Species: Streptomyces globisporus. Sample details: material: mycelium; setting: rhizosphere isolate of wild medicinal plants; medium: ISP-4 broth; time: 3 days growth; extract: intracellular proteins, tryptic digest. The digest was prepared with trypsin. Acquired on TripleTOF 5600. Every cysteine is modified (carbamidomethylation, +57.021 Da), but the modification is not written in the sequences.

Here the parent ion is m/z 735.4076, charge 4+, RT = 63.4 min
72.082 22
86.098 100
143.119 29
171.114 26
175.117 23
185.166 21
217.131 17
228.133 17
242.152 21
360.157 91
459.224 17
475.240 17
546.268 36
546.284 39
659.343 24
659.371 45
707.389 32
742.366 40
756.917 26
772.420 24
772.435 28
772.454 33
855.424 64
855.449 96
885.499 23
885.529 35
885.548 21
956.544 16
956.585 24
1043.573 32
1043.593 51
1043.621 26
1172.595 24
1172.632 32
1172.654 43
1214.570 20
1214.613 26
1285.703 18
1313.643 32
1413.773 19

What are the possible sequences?
GLAQDKEIPFDVLVGAIESALLIAYHR
Certainty: high
Could also be: none in contention

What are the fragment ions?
{"72.082": "V immonium", "86.098": "L/I immonium", "143.119": "a2", "171.114": "b2", "175.117": "y1", "228.133": "int(VGA)", "242.152": "b3", "459.224": "int(PFDV)", "475.240": "y3", "546.284": "y4", "659.371": "y5", "707.389": "y13^2+", "742.366": "b7", "756.917": "y14^2+", "772.454": "y6", "855.449": "b8", "885.529": "y7", "956.585": "y8", "1043.593": "y9", "1172.632": "y10", "1214.613": "b11", "1285.703": "y11", "1413.773": "y13"}

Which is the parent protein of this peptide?
Transcription termination/antitermination protein NusA (nusA, A0A2U8NK36), residues 10 to 36.